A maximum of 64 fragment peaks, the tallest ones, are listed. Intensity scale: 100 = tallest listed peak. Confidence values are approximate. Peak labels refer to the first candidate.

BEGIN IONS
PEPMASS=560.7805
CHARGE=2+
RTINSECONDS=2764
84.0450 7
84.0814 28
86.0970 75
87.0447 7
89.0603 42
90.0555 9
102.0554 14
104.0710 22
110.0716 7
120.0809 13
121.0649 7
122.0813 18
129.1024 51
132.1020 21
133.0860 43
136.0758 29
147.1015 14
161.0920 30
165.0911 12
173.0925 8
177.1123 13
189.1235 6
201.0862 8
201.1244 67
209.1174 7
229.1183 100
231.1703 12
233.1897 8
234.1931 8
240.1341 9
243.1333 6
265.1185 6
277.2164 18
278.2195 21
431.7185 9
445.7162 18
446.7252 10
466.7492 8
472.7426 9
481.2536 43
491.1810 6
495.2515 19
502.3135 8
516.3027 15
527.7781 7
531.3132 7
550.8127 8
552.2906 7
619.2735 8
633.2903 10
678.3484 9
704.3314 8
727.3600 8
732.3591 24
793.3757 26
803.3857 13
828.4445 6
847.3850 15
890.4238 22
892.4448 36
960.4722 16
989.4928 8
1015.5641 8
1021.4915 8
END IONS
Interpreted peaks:
90.0555: y1
161.0920: y2
531.3132: y5
678.3484: y6
793.3757: y7
892.4448: y8
446.7252: y8++
1021.4915: y9
229.1183: b2
847.3850: b7
960.4722: b8
828.4445: y8-CH4SO
201.1244: a2
491.1810: int EVDM[Oxidation]
84.0450: immonium E-H2O
84.0814: immonium K-NH3
86.0970: immonium L/I
102.0554: immonium E
Best candidate: VEVDM[Oxidation]EKIAA
Conf.: 99%
Mods: oxidation on M5
Formula: C47H81N11O18S
Explained intensity: 41%
Cleavages seen: 8 of 9
From protein: SWI/SNF-related matrix-associated actin-dependent regulator of chromatin subfamily E member 1 (SMARCE1, Q969G3)

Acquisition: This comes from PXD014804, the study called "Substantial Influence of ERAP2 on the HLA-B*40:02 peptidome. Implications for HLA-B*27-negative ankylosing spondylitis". Taxonomy: Homo sapiens. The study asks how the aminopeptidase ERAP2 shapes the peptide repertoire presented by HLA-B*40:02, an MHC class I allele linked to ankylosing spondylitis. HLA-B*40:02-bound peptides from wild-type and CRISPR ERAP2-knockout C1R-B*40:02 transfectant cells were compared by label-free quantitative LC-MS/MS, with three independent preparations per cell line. The sample: strain: HMy2.C1R transfected with HLA-B*40:02; material: B lymphoblastoid cells; extract: HLA class I-bound peptides (W6/32 immunoaffinity, acid elution). Data were acquired on peptides that had not been treated with a protease. MS/MS on Q Exactive, fragmentation by HCD.